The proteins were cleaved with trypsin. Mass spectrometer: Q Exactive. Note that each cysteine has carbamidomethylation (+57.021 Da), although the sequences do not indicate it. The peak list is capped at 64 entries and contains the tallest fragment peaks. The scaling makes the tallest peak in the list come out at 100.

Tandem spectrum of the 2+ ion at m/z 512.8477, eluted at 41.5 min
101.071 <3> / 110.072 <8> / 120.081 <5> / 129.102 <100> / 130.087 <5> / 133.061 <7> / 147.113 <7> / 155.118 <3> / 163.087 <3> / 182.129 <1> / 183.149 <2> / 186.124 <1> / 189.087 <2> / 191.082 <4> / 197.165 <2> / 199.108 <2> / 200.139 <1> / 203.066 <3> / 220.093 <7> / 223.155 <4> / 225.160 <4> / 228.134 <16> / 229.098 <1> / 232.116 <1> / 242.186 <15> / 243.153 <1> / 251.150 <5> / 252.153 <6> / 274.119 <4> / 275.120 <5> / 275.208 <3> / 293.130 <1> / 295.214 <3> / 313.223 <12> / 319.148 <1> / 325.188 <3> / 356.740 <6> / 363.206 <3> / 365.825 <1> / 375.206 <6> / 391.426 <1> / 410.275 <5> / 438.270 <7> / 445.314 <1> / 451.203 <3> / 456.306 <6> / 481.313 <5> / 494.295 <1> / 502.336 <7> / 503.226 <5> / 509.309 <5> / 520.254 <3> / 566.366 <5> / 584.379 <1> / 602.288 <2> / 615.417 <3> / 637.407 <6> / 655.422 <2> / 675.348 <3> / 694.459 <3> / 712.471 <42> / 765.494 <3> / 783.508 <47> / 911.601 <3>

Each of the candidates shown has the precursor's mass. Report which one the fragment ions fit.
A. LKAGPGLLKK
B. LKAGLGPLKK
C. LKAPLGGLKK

C, that is, LKAPLGGLKK. Matching the b and y ions to the spectrum gives 10 for A, 10 for B and 14 for C.

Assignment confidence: 99%
Marked peaks: 129.10 is y1-H2O, 783.51 is y8, 712.47 is y7, 228.13 is int. LGG, 242.19 is b2, 313.22 is b3, 502.34 is y5, 147.11 is y1, 438.27 is int. PLGGL, 356.74 is y7++, 456.31 is y9++, 637.41 is b7, 566.37 is int. PLGGLK, 130.09 is y1-NH3, 410.28 is b4, 225.16 is b2-NH3, 295.21 is b3-H2O, 325.19 is int. PLGG, 615.42 is y6, 911.60 is y9, 275.21 is y2, 200.14 is int. KA, 445.31 is y4